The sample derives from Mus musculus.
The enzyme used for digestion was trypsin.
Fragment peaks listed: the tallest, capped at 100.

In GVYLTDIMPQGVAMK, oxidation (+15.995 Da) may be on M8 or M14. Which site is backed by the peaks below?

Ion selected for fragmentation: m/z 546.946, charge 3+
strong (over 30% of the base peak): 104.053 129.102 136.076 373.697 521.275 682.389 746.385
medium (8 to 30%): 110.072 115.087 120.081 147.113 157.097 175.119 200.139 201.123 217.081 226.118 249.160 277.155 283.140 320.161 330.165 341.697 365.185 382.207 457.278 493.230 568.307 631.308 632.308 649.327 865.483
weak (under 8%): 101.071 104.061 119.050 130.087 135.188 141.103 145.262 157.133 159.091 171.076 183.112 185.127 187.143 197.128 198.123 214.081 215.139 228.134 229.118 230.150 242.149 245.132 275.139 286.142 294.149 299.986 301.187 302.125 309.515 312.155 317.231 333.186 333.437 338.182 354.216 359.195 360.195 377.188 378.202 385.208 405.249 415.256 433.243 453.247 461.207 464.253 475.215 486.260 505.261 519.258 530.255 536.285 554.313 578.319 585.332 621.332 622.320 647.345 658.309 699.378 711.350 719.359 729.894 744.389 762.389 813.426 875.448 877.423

The site is M14, and the peptide is written GVYLTDIMPQGVAM[Oxidation]K. The modification must be on M14, not on M8, to fit y7 2+ at 373.697, y5 at 521.275 and y7 at 746.385.

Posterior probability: 99%
What each peak is:
136.076  imm Y
129.102  a2
746.385  y7
373.697  y7 2+
104.053  imm M
682.389  y7-CH4SO
521.275  y5
365.185  y3
320.161  b3
226.118  int. PQ
249.160  int. YL-CO
330.165  int. LTD
457.278  y5-CH4SO
341.697  y7-CH4SO 2+
493.230  int. YLTD
277.155  int. YL
632.308  y6-NH3
157.097  b2
147.113  y1
382.207  int. PQGV
201.123  int. DI-CO
283.140  int. PQG
217.081  int. TD
631.308  b6-H2O
294.149  y2
877.423  y8
215.139  int. LT
130.087  y1-NH3
301.187  y3-CH4SO
229.118  int. DI
198.123  int. PQ-CO
453.247  int. PQGVA
744.389  b7-H2O
378.202  int. YLT
813.426  y8-CH4SO
312.155  int. LTD-H2O
230.150  y2-CH4SO
433.243  b4
585.332  y6-CH4SO
228.134  int. GVA
187.143  int. LT-CO
101.071  imm Q
461.207  int. TDIM
464.253  y4
405.249  a4
245.132  int. IM
197.128  int. LT-H2O